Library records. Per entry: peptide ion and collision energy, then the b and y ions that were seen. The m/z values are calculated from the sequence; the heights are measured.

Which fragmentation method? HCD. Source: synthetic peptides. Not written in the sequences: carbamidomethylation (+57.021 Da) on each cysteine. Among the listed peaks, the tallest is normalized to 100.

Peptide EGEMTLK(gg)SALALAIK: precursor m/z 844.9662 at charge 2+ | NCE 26
[
147.113;19 = y1,
260.197;25 = y2,
316.114;35 = b3,
331.234;44 = y3,
444.318;25 = y4,
447.154;8 = b4,
515.355;33 = y5,
548.202;12 = b5,
571.369;12 = y10(2+),
621.893;14 = y11(2+),
623.311;4 = b11(2+),
628.439;18 = y6,
661.286;17 = b6,
679.853;6 = b12(2+),
687.413;32 = y12(2+),
699.476;24 = y7,
715.371;16 = b13(2+),
751.934;12 = y13(2+),
780.445;52 = y14(2+),
786.508;100 = y8,
903.424;36 = b7,
990.456;7 = b8,
1028.646;98 = y9,
1061.493;5 = b9,
1141.730;49 = y10,
1174.577;8 = b10,
1242.778;50 = y11,
1245.614;5 = b11,
1358.698;14 = b12,
1373.818;7 = y12,
1429.736;11 = b13,
1542.820;6 = b14
]

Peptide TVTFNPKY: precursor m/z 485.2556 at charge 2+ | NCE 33
[
182.081;28 = y1,
201.123;46 = b2,
302.171;5 = b3,
310.176;21 = y2,
407.229;96 = y3,
521.272;25 = y4,
668.340;15 = y5,
769.388;100 = y6,
788.430;4 = b7,
868.456;5 = y7
]

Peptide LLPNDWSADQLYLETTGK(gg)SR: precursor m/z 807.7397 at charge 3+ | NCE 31
[
175.119;7 = y1,
227.175;19 = b2,
262.151;16 = y2,
331.683;4 = y5(2+),
382.206;2 = y6(2+),
446.728;2 = y7(2+),
503.270;3 = y8(2+),
504.289;11 = y3,
553.298;1 = b5,
561.310;60 = y4,
584.801;3 = y9(2+),
662.358;57 = y5,
739.377;3 = b6,
763.406;92 = y6,
841.921;2 = y14(2+),
892.448;100 = y7,
1005.532;74 = y8,
1012.473;3 = b9,
1098.022;6 = y18(2+),
1140.532;7 = b10,
1168.596;46 = y9,
1253.616;4 = b11,
1281.680;10 = y10,
1409.738;3 = y11,
1416.679;1 = b12,
1524.765;4 = y12,
1595.802;2 = y13,
1682.834;3 = y14
]

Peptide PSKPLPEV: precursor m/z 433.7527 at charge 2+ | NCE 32
[
118.086;34 = y1,
185.092;16 = b2,
247.129;8 = y2,
262.166;4 = b5(2+),
310.692;22 = b6(2+),
313.187;43 = b3,
344.182;100 = y3,
375.213;23 = b7(2+),
410.240;16 = b4,
457.266;4 = y4,
523.324;37 = b5,
554.318;24 = y5,
620.377;3 = b6,
682.413;16 = y6,
749.419;14 = b7,
769.445;41 = y7
]